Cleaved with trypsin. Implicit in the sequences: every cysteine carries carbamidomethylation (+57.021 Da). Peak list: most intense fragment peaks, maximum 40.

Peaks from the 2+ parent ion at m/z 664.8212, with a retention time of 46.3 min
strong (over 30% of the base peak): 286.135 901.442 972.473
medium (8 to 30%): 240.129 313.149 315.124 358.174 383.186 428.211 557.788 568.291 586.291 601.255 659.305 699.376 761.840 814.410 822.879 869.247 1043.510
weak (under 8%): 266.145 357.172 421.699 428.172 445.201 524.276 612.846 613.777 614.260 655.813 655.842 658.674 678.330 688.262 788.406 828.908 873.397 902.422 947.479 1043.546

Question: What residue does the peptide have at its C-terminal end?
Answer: Arginine (R).

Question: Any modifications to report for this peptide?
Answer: No reportable modification.

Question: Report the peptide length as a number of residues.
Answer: Number of residues: 12.

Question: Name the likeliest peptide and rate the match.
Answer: GDIAASDITFYR (prob. 0.99)

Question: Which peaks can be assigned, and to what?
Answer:
286.135  b3+
357.172  b4+
428.211  b5+
568.291  y4-H2O+
586.291  y4+
655.813  prec-H2O++
699.376  y5+
814.410  y6+
901.442  y7+
972.473  y8+
1043.510  y9+

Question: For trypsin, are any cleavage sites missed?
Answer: No.